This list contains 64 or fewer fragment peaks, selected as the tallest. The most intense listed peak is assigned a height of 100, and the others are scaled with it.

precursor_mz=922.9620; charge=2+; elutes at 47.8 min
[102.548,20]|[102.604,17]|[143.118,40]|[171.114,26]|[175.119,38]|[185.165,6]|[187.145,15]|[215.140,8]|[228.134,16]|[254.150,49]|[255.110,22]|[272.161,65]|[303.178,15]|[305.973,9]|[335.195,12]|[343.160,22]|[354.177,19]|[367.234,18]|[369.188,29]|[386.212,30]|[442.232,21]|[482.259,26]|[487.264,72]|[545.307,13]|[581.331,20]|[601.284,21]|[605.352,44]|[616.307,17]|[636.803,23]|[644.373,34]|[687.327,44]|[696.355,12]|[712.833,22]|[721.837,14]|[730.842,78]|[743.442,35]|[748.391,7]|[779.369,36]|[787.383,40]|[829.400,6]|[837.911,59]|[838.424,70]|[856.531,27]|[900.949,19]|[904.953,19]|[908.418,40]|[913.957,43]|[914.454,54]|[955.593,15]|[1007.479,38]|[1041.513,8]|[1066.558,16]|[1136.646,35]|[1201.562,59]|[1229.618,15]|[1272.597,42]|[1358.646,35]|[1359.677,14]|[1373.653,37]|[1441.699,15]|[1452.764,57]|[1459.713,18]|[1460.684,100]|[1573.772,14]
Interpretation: GITISTAH(+57.02)VEYETPNR
Conf.: 90%
Mods: carbamidomethylation on H8; Chemical formula: C79H125N23O28; Mass error: +1.6 ppm; Bond coverage: 13 of 15; Organism: Clostridioides difficile
Labelled peaks: 143.118 a2+, 171.114 b2+, 175.119 y1+, 187.145 int. IT-CO, 215.140 int. IT, 254.150 b3-H2O+, 272.161 b3+, 367.234 b4-H2O+, 369.188 y3-NH3+, 386.212 y3+, 487.264 y4+, 601.284 y9++, 616.307 y5+, 636.803 y10++, 687.327 y11++, 721.837 y12-H2O++, 730.842 y12++, 779.369 y6+, 787.383 y13++, 829.400 y14-NH3++, 837.911 y14++, 908.418 y7+, 913.957 precursor-H2O++, 914.454 precursor-NH3++, 1007.479 y8+, 1066.558 b10+, 1201.562 y9+, 1229.618 b11+, 1272.597 y10+, 1358.646 b12+, 1373.653 y11+, 1441.699 b13-H2O+, 1459.713 b13+, 1460.684 y12+, 1573.772 y13+

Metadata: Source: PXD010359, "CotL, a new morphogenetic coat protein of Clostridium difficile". Material from Clostridioides difficile 630 was analysed. Sample conditions: strain: 630; material: spores; extract: total spore proteins, urea 8 M. The peptides come from proteins digested with trypsin. Setup: Q Exactive HF, HCD.